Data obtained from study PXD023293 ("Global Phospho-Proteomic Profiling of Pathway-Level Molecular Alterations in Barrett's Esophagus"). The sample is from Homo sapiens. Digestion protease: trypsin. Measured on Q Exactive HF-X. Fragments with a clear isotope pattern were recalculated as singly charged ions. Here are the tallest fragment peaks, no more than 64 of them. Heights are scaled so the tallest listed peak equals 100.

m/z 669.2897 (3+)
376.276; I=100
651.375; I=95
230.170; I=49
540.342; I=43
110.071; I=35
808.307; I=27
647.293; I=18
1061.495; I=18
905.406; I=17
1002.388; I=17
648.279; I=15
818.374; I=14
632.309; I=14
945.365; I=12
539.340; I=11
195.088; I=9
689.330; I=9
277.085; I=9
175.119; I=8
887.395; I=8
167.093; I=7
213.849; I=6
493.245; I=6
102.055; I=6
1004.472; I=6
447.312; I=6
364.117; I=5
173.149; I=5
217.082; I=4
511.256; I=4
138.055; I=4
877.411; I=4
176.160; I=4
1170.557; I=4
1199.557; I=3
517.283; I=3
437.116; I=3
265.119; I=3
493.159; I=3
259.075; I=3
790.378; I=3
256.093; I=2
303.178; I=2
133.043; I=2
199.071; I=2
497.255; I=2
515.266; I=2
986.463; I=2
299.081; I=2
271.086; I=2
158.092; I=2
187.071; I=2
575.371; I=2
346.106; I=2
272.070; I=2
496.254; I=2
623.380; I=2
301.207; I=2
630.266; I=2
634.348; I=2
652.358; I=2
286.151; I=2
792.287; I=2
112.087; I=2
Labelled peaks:
175.119  y1
648.279  y5
808.307  y6
945.365  y7
1002.388  y8
301.207  b1
517.283  b3
632.309  b4
689.330  b5
818.374  b6
905.406  b7
1004.472  b8
1061.495  b9
158.092  y1-17
286.151  y2-18
630.266  y5-18
887.395  b7-18
986.463  b8-18
790.378  a6
877.411  a7
102.055  imm. E
110.071  imm. H
112.087  imm. R-17
133.043  imm. C(cam)
230.170  tag ion
Candidate: [+229.1629]-ASEDGESVGHC[+57.0215]PSC[+57.0215]Q[+0.9840]R (confidence 0.40); or anything else (confidence 0.60)
Measured neutral mass: 2004.847 Da